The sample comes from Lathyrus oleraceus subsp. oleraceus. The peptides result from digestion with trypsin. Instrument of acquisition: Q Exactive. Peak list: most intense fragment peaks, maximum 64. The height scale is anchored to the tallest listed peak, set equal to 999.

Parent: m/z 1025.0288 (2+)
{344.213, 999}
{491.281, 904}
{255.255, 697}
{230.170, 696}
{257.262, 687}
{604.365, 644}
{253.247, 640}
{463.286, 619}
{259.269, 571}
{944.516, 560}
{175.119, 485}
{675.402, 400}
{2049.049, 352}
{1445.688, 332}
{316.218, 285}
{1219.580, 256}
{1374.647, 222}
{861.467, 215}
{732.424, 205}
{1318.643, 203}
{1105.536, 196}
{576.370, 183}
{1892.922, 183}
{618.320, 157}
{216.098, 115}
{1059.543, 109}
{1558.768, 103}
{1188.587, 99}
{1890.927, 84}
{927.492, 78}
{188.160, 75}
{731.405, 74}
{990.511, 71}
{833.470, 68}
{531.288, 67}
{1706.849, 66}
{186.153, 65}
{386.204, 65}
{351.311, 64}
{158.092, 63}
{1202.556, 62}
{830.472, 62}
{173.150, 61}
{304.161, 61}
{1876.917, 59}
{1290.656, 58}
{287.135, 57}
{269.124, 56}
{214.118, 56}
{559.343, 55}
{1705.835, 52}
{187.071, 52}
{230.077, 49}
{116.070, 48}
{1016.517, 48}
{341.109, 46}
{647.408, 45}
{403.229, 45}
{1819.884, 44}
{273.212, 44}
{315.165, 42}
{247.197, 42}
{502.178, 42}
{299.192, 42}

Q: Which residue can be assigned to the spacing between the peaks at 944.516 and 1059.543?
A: The separation is 115.027, consistent with aspartate (D) at residue mass 115.027.

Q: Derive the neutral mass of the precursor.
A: Neutral mass: 2048.043 Da; formula: (m/z − 1.00728) × 2.

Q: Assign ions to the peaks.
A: y1-17 = 158.092, y1 = 175.119, internal GE = 187.071, internal NV = 214.118, internal SQ = 216.098, internal DN = 230.077, cleaved tag = 230.170, y2-17 = 287.135, y2 = 304.161, internal SQV = 315.165, a1 = 316.218, b1 = 344.213, y3-17 = 386.204, y3 = 403.229, a2 = 463.286, b2 = 491.281, y4 = 531.288, a3 = 576.370, b3 = 604.365, y5 = 618.320, a4 = 647.408, b4 = 675.402, y6 = 731.405, b5 = 732.424, y7 = 830.472, a6 = 833.470, b6 = 861.467, y8-17 = 927.492, y8 = 944.516, b7 = 990.511, prec-17^2+ = 1016.517, y9 = 1059.543, b8 = 1105.536, y10 = 1188.587, b9-17 = 1202.556, b9 = 1219.580, a10 = 1290.656, b10 = 1318.643, y12 = 1374.647, y13 = 1445.688, y14 = 1558.768, y15 = 1705.835, y15 M+1 = 1706.849, prec = 2049.049

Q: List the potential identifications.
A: [TMT6plex]-NFLAGEEDNVISQVER
Assignment confidence: 99%
Runners-up: -

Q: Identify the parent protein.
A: Provicilin (P02854, Pisum sativum), residues 379 to 394 (shared; other genes: 7).

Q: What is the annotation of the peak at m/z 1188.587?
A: m/z: 1188.587 | Ion: y10 | Description: the last 10 residues (EDNVISQVER), charge 1+

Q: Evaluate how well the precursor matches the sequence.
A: With a calculated m/z of 1025.0261, the error comes to +2.6 ppm.